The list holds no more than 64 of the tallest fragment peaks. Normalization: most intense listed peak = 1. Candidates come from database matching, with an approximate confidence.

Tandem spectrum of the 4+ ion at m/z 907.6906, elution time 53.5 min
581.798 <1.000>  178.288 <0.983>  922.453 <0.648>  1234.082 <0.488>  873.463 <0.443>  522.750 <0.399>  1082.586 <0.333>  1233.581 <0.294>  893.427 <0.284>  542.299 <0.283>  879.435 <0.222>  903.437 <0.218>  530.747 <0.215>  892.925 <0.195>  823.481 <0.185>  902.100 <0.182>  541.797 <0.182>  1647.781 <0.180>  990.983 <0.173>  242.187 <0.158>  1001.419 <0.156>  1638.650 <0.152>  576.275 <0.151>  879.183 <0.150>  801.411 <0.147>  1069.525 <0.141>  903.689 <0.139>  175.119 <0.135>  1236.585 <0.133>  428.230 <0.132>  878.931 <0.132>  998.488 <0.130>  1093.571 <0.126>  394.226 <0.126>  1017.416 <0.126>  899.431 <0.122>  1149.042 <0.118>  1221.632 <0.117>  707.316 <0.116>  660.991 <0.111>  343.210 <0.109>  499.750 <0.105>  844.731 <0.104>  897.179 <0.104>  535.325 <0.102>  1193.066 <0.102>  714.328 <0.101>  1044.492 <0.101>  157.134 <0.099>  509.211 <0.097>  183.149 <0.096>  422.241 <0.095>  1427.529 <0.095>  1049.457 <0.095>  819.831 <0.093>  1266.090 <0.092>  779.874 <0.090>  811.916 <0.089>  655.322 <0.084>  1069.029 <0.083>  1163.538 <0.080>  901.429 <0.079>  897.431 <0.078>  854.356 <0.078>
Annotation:
y1 +R	175.119
y6++	394.226
y9++ +PYD	581.798
y15++	922.453
y16++ +H	990.983
y16+++	660.991
y18++ +GV	1069.029
y19++ +C[Carbamidomethyl]	1149.042
y21++ +FS	1266.090
y30++++	878.931
b8	899.431
b9 +V	998.488
b9++	499.750
b15	1647.781
b16++ +H	892.925
b22++	1233.581
prec-NH3++++	903.437
y30++++ M+1	879.183
y30++++ M+2	879.435
b16++ M+1	893.427
prec-NH3++++ M+1	903.689
y18++ M+1	1069.525
b22++ M+1	1234.082
Proposed peptide: DLVGERDNVVFSC[Carbamidomethyl]GVHPLNQNDPYDVEDLRR
Confidence in the match: 90%
PTMs: carbamidomethylation on C13; Chemical formula: C154H239N47O53S; Precursor mass error: +4.4 ppm; Backbone bonds with an ion: 11 of 30; Protein match: Uncharacterized metal-dependent hydrolase YcfH (ycfH, P0AFQ9); Protein positions: 52-82; Measured neutral mass: 3626.733 Da; Residues the ladder does not order: L2-N8, F11-S12, G14-V15, P17-D22, P23-D25, V26-R30

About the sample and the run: This sample is of Escherichia coli origin. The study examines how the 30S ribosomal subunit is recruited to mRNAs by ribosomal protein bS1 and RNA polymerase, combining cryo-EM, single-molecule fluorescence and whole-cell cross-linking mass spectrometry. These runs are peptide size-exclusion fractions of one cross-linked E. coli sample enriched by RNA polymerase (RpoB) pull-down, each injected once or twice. Sample conditions: fraction: peptide SEC fraction 7. Proteins were subjected to digestion with trypsin. Instrument = Orbitrap Fusion Lumos; fragmentation = HCD.